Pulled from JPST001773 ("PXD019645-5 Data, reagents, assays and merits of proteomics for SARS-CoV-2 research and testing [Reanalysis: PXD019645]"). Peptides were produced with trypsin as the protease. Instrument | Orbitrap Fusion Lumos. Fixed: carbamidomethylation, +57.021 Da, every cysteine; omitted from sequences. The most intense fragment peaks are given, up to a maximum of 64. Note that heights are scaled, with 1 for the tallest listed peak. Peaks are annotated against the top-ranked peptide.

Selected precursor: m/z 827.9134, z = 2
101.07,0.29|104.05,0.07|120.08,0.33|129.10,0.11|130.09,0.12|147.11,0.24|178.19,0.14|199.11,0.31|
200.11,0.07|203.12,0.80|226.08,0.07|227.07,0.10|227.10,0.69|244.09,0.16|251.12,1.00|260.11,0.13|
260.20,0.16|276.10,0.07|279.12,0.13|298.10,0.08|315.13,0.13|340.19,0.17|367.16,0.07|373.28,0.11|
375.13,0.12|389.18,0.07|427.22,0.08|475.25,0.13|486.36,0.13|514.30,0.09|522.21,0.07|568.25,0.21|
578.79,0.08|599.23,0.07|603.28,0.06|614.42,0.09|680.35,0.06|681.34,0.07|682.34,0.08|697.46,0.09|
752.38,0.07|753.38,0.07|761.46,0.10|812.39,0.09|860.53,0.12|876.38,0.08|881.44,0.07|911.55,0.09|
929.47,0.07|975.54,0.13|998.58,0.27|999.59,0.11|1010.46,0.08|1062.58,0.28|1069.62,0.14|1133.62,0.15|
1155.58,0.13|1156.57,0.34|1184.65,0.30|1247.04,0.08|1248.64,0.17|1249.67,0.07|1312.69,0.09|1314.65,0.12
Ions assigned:
| m/z | ion |
|---|---|
| 101.07 | imm(Q) |
| 104.05 | imm(M) |
| 120.08 | imm(F) |
| 129.10 | y1-18 |
| 130.09 | y1-17 |
| 147.11 | y1 |
| 251.12 | a2 |
| 260.20 | y2 |
| 279.12 | b2 |
| 315.13 | internal QDA |
| 373.28 | y3 |
| 375.13 | internal MQD |
| 389.18 | internal M[Oxidation]QL |
| 486.36 | y4 |
| 522.21 | b4 |
| 614.42 | y5 |
| 680.35 | y12-17^2 |
| 697.46 | y6-64 |
| 761.46 | y6 |
| 860.53 | y7 |
| 911.55 | y8-64 |
| 975.54 | y8 |
| 1062.58 | y9 |
| 1069.62 | y10-64 |
| 1133.62 | y10 |
| 1184.65 | y11-64 |
| 1248.64 | y11 |
ID: FMQDASDVM[Oxidation]QLLLK
Reliability: confident
Modifications: oxidation on M9; Calculated mass: 1653.8106 Da; Precursor mass error: +1.0 ppm; Intensity explained: 47%; Bond coverage: 12 of 13; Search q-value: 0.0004